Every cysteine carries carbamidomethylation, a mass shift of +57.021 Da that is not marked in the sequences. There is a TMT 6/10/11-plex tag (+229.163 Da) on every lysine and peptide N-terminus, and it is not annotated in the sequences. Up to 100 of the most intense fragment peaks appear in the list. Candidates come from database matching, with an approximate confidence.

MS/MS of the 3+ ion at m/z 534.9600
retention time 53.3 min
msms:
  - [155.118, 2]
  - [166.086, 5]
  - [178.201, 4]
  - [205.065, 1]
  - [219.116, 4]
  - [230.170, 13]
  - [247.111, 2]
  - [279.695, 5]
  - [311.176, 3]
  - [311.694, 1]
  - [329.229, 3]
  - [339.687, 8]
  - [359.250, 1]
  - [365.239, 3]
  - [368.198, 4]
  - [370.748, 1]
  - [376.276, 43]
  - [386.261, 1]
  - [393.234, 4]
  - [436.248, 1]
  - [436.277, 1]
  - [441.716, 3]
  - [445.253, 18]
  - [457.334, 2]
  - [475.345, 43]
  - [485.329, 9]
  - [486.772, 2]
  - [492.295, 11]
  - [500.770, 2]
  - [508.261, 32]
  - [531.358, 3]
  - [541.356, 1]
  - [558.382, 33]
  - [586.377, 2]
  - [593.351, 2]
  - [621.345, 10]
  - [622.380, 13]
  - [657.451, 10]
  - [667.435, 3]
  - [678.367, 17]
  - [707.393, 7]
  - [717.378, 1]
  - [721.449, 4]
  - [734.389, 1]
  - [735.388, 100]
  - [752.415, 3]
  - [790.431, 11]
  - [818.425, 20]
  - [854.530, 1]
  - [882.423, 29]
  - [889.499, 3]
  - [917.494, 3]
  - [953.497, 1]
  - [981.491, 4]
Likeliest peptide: YDLGGM[Oxidation]VM[Oxidation]VK
Est. probability: 0.99
Lower-ranked matches: none in contention
Modifications: oxidation on M6 and oxidation on M8 | Precursor mass error: +1.2 ppm | Explained intensity: 79% | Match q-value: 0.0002 | Source protein: Nicotinate-nucleotide pyrophosphorylase [carboxylating] (Qprt, Q91X91) | Protein positions: 162-171 | Residues whose order the peaks leave open: none
Fragment annotation: 376.276: y1 | 475.345: y2 | 622.380: y3 | 311.694: y3++ | 721.449: y4 | 393.234: b1 | 508.261: b2 | 621.345: b3 | 678.367: b4 | 735.388: b5 | 882.423: b6 | 981.491: b7 | 359.250: y1-NH3 | 457.334: y2-H2O | 558.382: y3-CH4SO | 279.695: y3-CH4SO++ | 657.451: y4-CH4SO | 717.378: b5-H2O | 818.425: b6-CH4SO | 917.494: b7-CH4SO | 365.239: a1 | 593.351: a3 | 707.393: a5 | 953.497: a7 | 205.065: int(GM[Oxidation]) | 219.116: int(M[Oxidation]V-CO) | 247.111: int(M[Oxidation]V) | 230.170: whole tag

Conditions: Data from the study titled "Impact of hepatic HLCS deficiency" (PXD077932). This one is from Mus musculus. Conditions of this sample: run type: fraction series; material: liver; genotype: Hlcs floxed; time: 24 h fasted; tmt mix: eGFP-injected control and iCre-injected Hlcs liver knockout; fraction: 5. Peptides were generated by digestion with trypsin. Acquired on Orbitrap Fusion Lumos with HCD.